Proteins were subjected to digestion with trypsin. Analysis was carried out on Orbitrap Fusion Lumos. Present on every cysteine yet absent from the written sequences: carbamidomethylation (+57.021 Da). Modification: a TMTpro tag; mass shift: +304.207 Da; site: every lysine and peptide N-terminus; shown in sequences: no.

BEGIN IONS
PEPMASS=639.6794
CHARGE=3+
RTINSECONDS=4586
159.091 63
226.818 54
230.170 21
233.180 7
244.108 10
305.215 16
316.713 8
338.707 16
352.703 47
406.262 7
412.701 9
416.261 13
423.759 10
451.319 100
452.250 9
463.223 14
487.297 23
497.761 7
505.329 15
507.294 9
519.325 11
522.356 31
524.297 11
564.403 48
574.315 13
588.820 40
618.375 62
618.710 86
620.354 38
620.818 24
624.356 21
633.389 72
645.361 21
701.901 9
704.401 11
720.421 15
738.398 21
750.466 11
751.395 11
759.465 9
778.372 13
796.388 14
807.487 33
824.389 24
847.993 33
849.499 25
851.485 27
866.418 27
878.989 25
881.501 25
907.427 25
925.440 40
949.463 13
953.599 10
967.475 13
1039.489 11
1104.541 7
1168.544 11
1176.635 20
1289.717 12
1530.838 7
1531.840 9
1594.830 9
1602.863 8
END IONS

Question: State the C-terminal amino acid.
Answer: Residue: arginine (R).

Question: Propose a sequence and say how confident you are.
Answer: TVDMDTVLNHALAGR
ID confidence: 0.99

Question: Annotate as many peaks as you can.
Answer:
- 305.215: tag ion
- 406.262: b1
- 416.261: y4
- 487.297: y5
- 505.329: b2
- 620.354: b3
- 624.356: y6
- 738.398: y7
- 751.395: b4
- 851.485: y8
- 866.418: b5
- 949.463: b6-H2O
- 967.475: b6

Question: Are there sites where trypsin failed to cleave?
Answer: No missed cleavages.

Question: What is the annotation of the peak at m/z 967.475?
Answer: The peak at m/z 967.475 comes from b6, that is, the first 6 residues (TVDMDT), charge 1+.